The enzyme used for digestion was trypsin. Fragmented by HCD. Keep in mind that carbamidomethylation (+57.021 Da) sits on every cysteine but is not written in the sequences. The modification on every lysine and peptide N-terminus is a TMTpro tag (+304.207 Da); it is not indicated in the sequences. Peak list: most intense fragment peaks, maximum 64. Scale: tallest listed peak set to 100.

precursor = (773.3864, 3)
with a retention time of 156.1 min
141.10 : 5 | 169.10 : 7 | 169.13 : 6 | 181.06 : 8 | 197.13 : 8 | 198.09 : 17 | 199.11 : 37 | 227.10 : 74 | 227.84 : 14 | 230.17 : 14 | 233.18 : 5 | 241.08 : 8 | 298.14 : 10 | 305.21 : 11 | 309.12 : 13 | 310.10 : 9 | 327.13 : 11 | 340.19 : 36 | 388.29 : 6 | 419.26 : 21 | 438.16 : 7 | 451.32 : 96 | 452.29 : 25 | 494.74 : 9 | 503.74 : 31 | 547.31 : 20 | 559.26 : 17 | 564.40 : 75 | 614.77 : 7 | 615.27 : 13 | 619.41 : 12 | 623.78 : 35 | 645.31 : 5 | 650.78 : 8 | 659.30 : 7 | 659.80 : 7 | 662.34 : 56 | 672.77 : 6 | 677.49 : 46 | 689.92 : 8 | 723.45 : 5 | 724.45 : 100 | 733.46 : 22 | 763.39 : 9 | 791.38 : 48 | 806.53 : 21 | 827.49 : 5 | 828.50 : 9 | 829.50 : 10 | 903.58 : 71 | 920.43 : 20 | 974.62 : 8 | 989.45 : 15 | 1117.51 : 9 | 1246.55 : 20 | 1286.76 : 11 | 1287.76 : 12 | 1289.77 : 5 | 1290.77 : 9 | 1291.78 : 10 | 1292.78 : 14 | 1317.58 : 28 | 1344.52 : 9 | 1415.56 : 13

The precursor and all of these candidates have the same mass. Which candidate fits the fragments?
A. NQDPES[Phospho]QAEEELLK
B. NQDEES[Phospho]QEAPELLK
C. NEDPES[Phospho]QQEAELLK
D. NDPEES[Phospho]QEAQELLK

Option B. Matched b and y ions: 7 for A, 14 for B, 5 for C and 5 for D.

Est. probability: 99%
Fragment annotation:
- 451.32: y1
- 564.40: y2
- 227.10: internal PE
- 903.58: y5
- 662.34: b3
- 791.38: b4
- 677.49: y3
- 199.11: internal PE-CO
- 340.19: internal PEL
- 1317.58: b9-H3PO4
- 452.29: y5 2+
- 806.53: y4
- 419.26: b1
- 547.31: b2
- 1246.55: b8-H3PO4
- 920.43: b5
- 989.45: b6-H3PO4
- 1415.56: b9
- 305.21: whole tag
- 298.14: internal EAP
- 1117.51: b7-H3PO4
- 763.39: a4
- 1344.52: b8
- 974.62: y6
- 169.10: internal AP
- 645.31: b3-NH3
- 141.10: internal AP-CO